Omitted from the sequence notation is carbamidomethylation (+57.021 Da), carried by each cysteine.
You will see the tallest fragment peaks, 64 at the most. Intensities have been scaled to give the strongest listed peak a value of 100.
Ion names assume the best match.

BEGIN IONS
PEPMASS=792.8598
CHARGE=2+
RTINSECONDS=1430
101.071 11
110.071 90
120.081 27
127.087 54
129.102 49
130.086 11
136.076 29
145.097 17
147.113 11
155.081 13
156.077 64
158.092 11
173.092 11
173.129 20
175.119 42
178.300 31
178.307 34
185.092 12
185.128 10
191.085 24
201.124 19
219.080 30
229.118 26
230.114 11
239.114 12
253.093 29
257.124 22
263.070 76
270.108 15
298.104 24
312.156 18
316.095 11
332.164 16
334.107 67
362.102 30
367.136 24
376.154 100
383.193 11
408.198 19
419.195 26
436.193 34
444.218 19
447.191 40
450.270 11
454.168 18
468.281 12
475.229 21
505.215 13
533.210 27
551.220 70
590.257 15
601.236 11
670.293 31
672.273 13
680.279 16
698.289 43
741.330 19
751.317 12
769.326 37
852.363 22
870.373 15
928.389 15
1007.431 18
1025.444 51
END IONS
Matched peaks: imm(H) = 110.07, imm(F) = 120.08, y1 = 156.08, a2 = 201.12, b2 = 229.12, y2-H2O = 239.11, y2 = 257.12, b3-CH4SO = 312.16, internal M[Oxidation]AL = 332.16, internal DM[Oxidation]A = 334.11, internal GGHD = 367.14, b3 = 376.15, b4-CH4SO = 383.19, a4 = 419.20, internal PSGGH = 436.19, b4 = 447.19, y4 = 475.23, internal PSGGHD = 551.22, y5 = 590.26, y9 = 928.39, y10-H2O = 1007.43, y10 = 1025.44
Sequence: LDM[Oxidation]ALPSGGHDFATH
ID confidence: 0.99
Modifications: oxidation on M3
Molecular formula: C68H101N19O23S
Calculated mass: 1583.7038 Da
Precursor mass error: +0.8 ppm
Backbone bonds with an ion: 9 of 14
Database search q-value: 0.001
Source protein: Fibrinogen C-terminal domain-containing protein (O3P69_015306, A0AAW0T5P5)
Position in protein: 241-255
Species: Scylla paramamosain
Termini: one end was not made by the enzyme

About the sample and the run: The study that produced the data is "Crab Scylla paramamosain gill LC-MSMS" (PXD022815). The sample material stems from Scylla paramamosain. Digestion protease: trypsin. Spectra from Orbitrap Fusion Lumos, fragmentation method HCD.